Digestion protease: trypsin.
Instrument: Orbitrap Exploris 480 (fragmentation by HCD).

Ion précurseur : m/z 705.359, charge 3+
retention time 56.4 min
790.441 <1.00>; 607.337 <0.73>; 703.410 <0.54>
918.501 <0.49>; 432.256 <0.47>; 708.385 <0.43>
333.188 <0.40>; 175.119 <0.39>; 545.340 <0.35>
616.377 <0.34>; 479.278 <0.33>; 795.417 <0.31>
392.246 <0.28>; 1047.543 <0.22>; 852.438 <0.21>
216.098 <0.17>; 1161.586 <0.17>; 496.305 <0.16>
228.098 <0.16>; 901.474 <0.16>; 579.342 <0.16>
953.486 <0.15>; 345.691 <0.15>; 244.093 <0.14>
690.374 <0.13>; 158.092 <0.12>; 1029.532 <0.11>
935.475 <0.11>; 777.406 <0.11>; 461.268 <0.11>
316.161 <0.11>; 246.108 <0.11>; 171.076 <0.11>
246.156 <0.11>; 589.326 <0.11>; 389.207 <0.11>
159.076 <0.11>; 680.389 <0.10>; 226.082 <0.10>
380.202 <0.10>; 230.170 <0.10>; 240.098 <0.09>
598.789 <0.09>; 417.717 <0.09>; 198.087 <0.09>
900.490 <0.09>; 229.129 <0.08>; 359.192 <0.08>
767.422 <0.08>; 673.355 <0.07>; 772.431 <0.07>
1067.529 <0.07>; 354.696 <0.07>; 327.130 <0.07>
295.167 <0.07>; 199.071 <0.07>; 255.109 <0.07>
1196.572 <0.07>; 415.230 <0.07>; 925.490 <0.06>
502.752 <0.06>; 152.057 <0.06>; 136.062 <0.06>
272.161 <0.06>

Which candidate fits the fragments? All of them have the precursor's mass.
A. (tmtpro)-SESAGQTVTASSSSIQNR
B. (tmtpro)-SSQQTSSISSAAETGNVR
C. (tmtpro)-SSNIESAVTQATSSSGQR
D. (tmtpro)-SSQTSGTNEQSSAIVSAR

D, sequence (tmtpro)-SSQTSGTNEQSSAIVSAR. b and y ions matched to peaks: 2 for A, 4 for B, 3 for C and 20 for D.

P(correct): 0.99
Assigned peaks: {"158.092": "y1-NH3", "159.076": "internal GT", "175.119": "y1", "198.087": "internal SQ-H2O", "216.098": "internal SQ", "226.082": "internal NE-H2O", "228.098": "internal TSG-H2O", "229.129": "y2-NH3", "244.093": "internal NE", "246.108": "internal TSG", "246.156": "y2", "272.161": "internal SAI", "316.161": "y3-NH3", "333.188": "y3", "359.192": "internal SSAI", "392.246": "b1", "415.230": "y4-NH3", "432.256": "y4", "461.268": "b2-H2O", "479.278": "b2", "545.340": "y5", "579.342": "a3", "589.326": "b3-H2O", "607.337": "b3", "616.377": "y6", "680.389": "a4", "690.374": "b4-H2O", "703.410": "y7", "708.385": "b4", "767.422": "a5", "772.431": "y8-H2O", "777.406": "b5-H2O", "790.441": "y8", "795.417": "b5", "852.438": "b6", "900.490": "y9-H2O", "901.474": "y9-NH3", "918.501": "y9", "925.490": "a7", "935.475": "b7-H2O", "953.486": "b7", "1029.532": "y10-H2O", "1047.543": "y10", "1067.529": "b8", "1161.586": "y11", "1196.572": "b9"}